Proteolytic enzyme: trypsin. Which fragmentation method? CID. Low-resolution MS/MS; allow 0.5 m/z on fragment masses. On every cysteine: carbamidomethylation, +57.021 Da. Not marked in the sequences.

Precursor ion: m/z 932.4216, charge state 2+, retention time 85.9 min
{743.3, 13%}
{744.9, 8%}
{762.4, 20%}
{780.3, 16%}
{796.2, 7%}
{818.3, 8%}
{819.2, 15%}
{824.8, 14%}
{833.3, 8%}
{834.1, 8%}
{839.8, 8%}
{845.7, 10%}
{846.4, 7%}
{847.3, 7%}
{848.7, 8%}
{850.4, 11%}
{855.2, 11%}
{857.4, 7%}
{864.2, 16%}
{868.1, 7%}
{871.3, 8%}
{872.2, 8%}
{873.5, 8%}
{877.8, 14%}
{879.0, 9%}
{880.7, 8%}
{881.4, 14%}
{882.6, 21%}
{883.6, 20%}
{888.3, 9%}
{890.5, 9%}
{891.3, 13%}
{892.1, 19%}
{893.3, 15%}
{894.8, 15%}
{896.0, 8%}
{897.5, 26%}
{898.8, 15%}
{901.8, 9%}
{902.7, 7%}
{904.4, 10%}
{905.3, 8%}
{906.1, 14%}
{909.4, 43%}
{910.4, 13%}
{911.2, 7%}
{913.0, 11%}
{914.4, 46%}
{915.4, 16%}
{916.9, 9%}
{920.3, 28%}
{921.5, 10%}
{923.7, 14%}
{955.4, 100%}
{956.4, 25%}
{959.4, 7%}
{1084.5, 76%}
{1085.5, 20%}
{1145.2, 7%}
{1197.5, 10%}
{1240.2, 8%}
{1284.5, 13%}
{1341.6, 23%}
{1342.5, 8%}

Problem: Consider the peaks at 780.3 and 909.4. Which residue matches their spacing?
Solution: The peaks are 129.1 apart, matching glutamate (E) with residue mass 129.0.

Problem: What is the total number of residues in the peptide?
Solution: 16 residues long.

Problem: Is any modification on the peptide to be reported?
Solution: No modification to report.

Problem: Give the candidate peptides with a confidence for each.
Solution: LDFFGSIEPDGCFFGR
Probability correct: 99%

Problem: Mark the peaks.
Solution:
743.3	y6
744.9	y13^2
762.4	b7-H2O
780.3	b7
818.3	y14^2
891.3	b8-H2O
909.4	b8
910.4	b8 M+1
923.7	prec-H2O^2
955.4	y8
956.4	y8 M+1
1084.5	y9
1085.5	y9 M+1
1197.5	y10
1284.5	y11
1341.6	y12
1342.5	y12 M+1

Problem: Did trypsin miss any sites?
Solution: The peptide contains none.

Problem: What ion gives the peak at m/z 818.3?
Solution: That's y14^2 at m/z 818.3, in other words the last 14 residues (FFGSIEPDGCFFGR), charge 2+.

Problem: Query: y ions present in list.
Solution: y6, y8, y9, y10, y11, y12, y13 and y14.